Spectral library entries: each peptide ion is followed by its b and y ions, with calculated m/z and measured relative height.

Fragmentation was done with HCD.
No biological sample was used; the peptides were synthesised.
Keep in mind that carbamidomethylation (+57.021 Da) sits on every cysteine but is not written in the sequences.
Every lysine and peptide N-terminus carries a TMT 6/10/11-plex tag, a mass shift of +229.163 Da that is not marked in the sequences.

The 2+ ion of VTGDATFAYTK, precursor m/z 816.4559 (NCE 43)
329.239 (59) b1
376.276 (30) y1
430.286 (18) b2
477.323 (20) y2
487.308 (13) b3
602.335 (100) b4
640.387 (11) y3
673.372 (28) b5
711.424 (9) y4
774.419 (26) b6
858.492 (4) y5
921.488 (7) b7
992.525 (8) b8

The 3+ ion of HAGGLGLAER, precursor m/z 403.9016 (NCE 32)
175.119 (25) y1
184.118 (12) b1(2+)
219.637 (12) b2(2+)
244.645 (2) y4(2+)
248.147 (31) b3(2+)
276.658 (48) b4(2+)
304.162 (7) y2
333.200 (5) b5(2+)
361.711 (12) b6(2+)
367.229 (48) b1
375.199 (48) y3
438.266 (9) b2
488.283 (18) y4
495.288 (13) b3
545.304 (100) y5
552.309 (81) b4
658.388 (7) y6
665.393 (6) b5
715.410 (11) y7
722.415 (14) b6
772.431 (10) y8
843.468 (1) y9

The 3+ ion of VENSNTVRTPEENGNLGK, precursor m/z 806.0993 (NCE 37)
329.239 (75) b1
376.276 (44) y1
433.297 (100) y2
458.281 (52) b2
546.381 (43) y3
565.312 (60) b8(2+)
572.324 (23) b3
593.817 (23) y9(2+)
615.836 (13) b9(2+)
659.356 (19) b4
660.424 (11) y4
717.446 (35) y5
722.391 (10) y11(2+)
728.883 (27) b11(2+)
771.925 (13) y12(2+)
773.399 (32) b5
793.405 (26) b12(2+)
822.449 (8) y13(2+)
831.489 (37) y6
850.426 (16) b13(2+)
874.447 (35) b6
878.937 (8) b14(2+)
879.471 (9) y14(2+)
922.987 (17) y15(2+)
935.958 (28) b15(2+)
960.531 (24) y7
973.515 (18) b7
980.008 (27) y16(2+)
992.500 (6) b16(2+)
1021.011 (6) b17(2+)
1044.530 (39) y17(2+)
1129.616 (35) b8
1186.627 (36) y9
1287.674 (13) y10